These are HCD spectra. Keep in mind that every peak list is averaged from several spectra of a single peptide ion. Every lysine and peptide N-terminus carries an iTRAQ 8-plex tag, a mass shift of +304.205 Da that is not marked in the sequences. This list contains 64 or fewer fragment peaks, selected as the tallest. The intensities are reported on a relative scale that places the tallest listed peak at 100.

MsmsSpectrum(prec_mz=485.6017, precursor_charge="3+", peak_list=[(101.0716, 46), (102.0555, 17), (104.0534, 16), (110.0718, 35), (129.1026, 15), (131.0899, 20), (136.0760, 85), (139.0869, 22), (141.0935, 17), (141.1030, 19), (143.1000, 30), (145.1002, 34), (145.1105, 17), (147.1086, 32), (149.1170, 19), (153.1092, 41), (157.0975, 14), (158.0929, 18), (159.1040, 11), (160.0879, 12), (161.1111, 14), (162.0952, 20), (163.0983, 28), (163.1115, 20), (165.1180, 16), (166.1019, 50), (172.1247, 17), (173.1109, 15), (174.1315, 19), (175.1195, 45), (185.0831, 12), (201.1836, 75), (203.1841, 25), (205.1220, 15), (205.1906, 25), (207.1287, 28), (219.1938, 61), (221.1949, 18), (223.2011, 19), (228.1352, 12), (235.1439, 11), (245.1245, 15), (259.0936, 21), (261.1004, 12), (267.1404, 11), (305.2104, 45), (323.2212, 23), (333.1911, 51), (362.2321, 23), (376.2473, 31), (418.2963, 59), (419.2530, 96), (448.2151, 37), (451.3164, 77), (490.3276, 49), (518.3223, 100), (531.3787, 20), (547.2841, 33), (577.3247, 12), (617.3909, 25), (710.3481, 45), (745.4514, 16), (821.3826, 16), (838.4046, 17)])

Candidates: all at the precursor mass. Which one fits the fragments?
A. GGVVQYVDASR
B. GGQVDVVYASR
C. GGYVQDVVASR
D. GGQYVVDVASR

Pick A, GGVVQYVDASR.

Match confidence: very high
Fragment annotation: 101.07 [Q immonium]; 136.08 [Y immonium]; 158.09 [y1-NH3]; 175.12 [y1]; 245.12 [y2-NH3]; 305.21 [cleaved tag]; 333.19 [y3]; 362.23 [b1]; 419.25 [b2]; 448.22 [y4]; 490.33 [a3]; 518.32 [b3]; 547.28 [y5]; 617.39 [b4]; 710.35 [y6]; 745.45 [b5]; 821.38 [y7-NH3]; 838.40 [y7]